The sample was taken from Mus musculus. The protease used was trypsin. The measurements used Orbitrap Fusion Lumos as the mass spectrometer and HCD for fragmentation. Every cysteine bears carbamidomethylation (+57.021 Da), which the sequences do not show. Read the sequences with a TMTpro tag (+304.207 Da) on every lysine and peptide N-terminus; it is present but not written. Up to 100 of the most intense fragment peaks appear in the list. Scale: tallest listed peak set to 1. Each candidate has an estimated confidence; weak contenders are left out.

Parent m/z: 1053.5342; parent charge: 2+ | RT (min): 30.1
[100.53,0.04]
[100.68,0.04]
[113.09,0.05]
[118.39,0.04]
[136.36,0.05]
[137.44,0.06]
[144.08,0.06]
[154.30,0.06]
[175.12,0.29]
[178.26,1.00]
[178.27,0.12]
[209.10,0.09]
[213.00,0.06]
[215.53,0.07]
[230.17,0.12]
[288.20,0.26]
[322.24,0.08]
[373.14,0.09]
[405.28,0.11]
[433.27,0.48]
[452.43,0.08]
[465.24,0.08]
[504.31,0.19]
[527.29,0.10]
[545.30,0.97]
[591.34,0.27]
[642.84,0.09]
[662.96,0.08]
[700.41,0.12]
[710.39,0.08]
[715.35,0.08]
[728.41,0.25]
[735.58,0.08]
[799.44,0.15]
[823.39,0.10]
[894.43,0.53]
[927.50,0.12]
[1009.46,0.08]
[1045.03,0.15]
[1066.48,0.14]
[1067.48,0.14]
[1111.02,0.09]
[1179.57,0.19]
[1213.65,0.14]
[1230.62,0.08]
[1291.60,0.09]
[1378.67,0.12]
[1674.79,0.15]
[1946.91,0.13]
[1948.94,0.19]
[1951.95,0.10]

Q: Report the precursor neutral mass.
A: 2105.054 Da. Working: subtract the proton mass 1.00728 from the m/z, then multiply by 2.

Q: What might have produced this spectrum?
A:
1. QASHAQLGDAYDQEIR 0.99

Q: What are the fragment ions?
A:
  175.12 y1
  209.10 internal HA
  288.20 y2
  373.14 internal DQE
  405.28 a1
  433.27 b1
  504.31 b2
  527.29 y4-18
  545.30 y4
  591.34 b3
  700.41 a4
  710.39 b4-18
  715.35 b11-17^2+
  728.41 b4
  799.44 b5
  823.39 y6
  894.43 y7
  927.50 b6
  1009.46 y8
  1045.03 prec-17^2+
  1066.48 y9
  1067.48 y9 iso1
  1179.57 y10
  1378.67 y12

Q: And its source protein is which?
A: Neurofilament medium polypeptide (Nefm, P08553), residues 138 to 153.

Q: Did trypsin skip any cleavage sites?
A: Count: 0.

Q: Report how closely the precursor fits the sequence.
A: The mass error is +3.6 ppm, as the calculated m/z is 1053.5304.